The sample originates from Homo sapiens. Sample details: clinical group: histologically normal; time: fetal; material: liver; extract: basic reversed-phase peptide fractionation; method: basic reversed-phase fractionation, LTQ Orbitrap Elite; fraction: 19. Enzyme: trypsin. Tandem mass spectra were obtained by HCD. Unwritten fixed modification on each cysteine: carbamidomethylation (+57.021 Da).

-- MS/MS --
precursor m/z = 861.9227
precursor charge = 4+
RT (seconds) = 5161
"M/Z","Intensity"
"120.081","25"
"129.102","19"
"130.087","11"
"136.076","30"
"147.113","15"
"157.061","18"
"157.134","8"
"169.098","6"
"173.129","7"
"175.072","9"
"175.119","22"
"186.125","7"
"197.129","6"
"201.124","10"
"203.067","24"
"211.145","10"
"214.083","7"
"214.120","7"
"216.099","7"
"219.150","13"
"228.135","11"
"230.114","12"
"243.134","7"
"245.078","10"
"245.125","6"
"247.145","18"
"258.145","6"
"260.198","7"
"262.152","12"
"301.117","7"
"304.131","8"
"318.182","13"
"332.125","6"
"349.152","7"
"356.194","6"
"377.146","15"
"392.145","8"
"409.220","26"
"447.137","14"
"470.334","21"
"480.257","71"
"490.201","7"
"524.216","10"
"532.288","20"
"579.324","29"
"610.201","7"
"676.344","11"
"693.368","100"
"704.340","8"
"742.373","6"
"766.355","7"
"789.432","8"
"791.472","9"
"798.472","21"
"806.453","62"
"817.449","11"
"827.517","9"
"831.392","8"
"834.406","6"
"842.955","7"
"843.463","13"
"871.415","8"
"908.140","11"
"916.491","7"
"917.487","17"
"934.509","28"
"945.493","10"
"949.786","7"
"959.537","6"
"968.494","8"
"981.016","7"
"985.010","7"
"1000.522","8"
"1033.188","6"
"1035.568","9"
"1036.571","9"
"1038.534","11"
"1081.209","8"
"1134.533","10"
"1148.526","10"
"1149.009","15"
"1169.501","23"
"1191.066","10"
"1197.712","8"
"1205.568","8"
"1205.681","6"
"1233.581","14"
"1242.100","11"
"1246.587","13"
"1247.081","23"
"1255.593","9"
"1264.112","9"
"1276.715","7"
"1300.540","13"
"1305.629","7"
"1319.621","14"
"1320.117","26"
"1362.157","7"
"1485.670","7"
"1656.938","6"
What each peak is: y1 at 175.119, y2 at 262.152, y3 at 409.220, y4 at 480.257, y5 at 579.324, y6 at 693.368, y7 at 806.453, y8 at 934.509, y9 at 1035.568, y12 at 1276.715, y15++ at 842.955, y16++ at 916.491, y24+++ at 945.493, y27+++ at 1081.209, b2 at 203.067, b4 at 447.137, b5 at 610.201, b10 at 1300.540, b19++ at 1148.526, b21++ at 1255.593, b22++ at 1319.621, y2-NH3 at 245.125, y6-NH3 at 676.344, y7-NH3 at 789.432, y8-NH3 at 917.487, b21-H2O++ at 1246.587, b21-NH3++ at 1247.081, a2 at 175.072, internal-NV-CO at 186.125, internal-NV at 214.120, internal-LN at 228.135, internal-TQ at 230.114, internal-EL at 243.134, internal-DE at 245.078, internal-VAF at 318.182, internal-QLN at 356.194, imm F at 120.081, imm Y at 136.076, y15++ 13C at 843.463, y9 13C at 1036.571, b22++ 13C at 1320.117
Peptide candidates:
- SDEDYLYREELAQFHRDGALTQLNVAFSR selected as M+1 | very likely
Modified residues: none
Chemical formula: C151H227N43O50
Cleavages seen: 17 of 28
Protein's organism: Homo sapiens